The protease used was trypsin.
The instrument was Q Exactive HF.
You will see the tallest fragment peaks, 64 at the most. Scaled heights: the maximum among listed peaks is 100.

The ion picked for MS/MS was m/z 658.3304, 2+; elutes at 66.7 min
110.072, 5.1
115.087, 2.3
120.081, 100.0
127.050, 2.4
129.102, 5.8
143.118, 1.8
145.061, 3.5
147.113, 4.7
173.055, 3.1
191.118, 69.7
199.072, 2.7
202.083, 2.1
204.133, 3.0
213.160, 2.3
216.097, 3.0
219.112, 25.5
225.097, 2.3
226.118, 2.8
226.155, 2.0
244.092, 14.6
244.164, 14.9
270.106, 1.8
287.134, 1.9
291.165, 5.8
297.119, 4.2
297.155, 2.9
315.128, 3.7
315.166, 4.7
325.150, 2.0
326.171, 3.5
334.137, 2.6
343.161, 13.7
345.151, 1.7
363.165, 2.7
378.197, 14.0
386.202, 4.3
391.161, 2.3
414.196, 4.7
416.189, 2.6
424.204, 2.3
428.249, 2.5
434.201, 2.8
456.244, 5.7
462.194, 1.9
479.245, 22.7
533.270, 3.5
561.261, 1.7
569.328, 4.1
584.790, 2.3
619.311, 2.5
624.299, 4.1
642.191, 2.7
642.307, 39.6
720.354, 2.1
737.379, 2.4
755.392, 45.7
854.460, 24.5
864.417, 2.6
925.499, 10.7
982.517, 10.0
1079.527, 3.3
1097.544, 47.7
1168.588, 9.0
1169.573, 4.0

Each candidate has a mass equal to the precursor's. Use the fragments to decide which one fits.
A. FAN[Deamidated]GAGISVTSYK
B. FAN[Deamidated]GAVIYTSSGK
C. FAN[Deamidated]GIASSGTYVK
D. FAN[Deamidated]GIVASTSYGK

FAN[Deamidated]GAVIYTSSGK, labeled B.

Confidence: secure
Explained peaks: imm F at 120.081 | int. SG-H2O at 127.050 | y1-H2O at 129.102 | int. SG at 145.061 | y1 at 147.113 | int. N[Deamidated]G at 173.055 | a2 at 191.118 | y2 at 204.133 | int. VI at 213.160 | b2 at 219.112 | int. AN[Deamidated]G at 244.092 | y3 at 291.165 | int. AN[Deamidated]GA at 315.128 | b3 at 334.137 | int. N[Deamidated]GAV at 343.161 | a4 at 363.165 | y4 at 378.197 | b4 at 391.161 | a5 at 434.201 | b5 at 462.194 | y5 at 479.245 | a6 at 533.270 | b6 at 561.261 | y12^2+ at 584.790 | y6-H2O at 624.299 | y6 at 642.307 | y7-H2O at 737.379 | y7 at 755.392 | y8 at 854.460 | y9 at 925.499 | y10 at 982.517 | y11-H2O at 1079.527 | y11 at 1097.544 | y12 at 1168.588